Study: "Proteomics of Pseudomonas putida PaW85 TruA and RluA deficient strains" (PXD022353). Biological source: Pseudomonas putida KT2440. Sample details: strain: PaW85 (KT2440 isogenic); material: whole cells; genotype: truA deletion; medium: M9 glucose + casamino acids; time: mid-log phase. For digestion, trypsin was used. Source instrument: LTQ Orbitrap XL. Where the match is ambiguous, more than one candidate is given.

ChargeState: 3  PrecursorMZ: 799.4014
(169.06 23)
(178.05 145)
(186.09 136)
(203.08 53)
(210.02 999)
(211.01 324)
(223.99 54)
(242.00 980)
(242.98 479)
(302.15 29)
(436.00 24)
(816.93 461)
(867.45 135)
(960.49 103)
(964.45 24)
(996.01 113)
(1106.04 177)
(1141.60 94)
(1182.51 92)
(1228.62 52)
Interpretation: GQGYAWTPGIHSPEQIQGWRK
Est. probability: 90%
Next best: n/a
Modified residues: none | Elemental formula: C109H158N32O30 | Precursor mass error: +0.1 ppm | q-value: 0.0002 | From protein: NADH-dependent flavin oxidoreductase, Oye family (PP_2486, Q88K07) | Protein positions: 66-86 | Observed mass: 2395.182 Da | Residues whose order the peaks leave open: G1-Q2, G3-Y4, P8-H11, P13-K21
Peak assignments:
b2-NH3 169.06
b2 186.09
y14++ 816.93
y15++ 867.45
y16++ 960.49
y17++ 996.01
y19++ 1106.04
y9 1141.60
y10 1228.62